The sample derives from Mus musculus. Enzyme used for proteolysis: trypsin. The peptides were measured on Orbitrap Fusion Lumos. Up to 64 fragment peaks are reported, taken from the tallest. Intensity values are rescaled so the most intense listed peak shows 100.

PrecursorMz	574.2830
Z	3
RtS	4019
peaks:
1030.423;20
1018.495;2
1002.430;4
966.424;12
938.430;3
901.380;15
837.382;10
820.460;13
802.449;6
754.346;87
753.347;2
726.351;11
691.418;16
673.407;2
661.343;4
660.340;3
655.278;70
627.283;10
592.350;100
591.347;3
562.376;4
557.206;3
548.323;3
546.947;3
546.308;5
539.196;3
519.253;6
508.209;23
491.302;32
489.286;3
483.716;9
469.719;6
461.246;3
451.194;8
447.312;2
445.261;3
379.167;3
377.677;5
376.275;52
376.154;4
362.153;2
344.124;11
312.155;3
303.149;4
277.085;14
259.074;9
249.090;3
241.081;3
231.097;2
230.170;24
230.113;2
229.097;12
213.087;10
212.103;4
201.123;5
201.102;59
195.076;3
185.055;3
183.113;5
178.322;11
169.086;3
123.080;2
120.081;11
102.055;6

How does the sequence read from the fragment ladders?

Precursor neutral mass is 1719.827 Da (m/z 574.2830, charge state 3+).

Start at 19.018 (water plus a proton) and follow the y series from the C-terminus:
y1 376.275: +357.257 = K(+229.16)
y2 491.302: +115.027 = maybe D
y3 592.350: +101.048 = T
y4 691.418: +99.068 = V
y5 820.460: +129.042 = E
Step from the last y ion to MH+: 900.37 = a stretch of undetermined residues

b series, N-terminal end first, starting from the mass of a proton (1.007):
b1 379.167: +378.160 = C(+45.99) with the terminal +229.16
b2 508.209: +129.042 = E
b3 655.278: +147.069 = F
b4 754.346: +99.068 = V
b5 901.380: +147.034 = M(+15.99)
b6 1030.423: +129.043 = E

Combined: [TMT6plex]-C[Methylthio]EFVM[Oxidation]EVT[115.027 Da]K[TMT6plex]. These steps give only the mass of each gap.

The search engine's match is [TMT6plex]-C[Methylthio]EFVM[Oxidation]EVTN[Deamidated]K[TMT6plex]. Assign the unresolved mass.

115.027 = N[Deamidated] (calculated 115.027)
Peptide mass: 1719.829 Da (calculated).

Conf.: secure
Ions assigned: immonium E = 102.055; immonium F = 120.081; VT-H2O internal = 183.113; VT internal = 201.123; cleaved tag = 230.170; M[Oxidation]E-CO internal = 249.090; M[Oxidation]E-H2O internal = 259.074; M[Oxidation]E internal = 277.085; VM[Oxidation]E internal = 376.154; y1 = 376.275; b1 = 379.167; y2 = 491.302; b2 = 508.209; y3 = 592.350; a3 = 627.283; b3 = 655.278; y4-H2O = 673.407; y4 = 691.418; a4 = 726.351; b4 = 754.346; y5-H2O = 802.449; y5 = 820.460; b5-CH4SO = 837.382; b5 = 901.380; b6-CH4SO = 966.424; a6 = 1002.430; b6 = 1030.423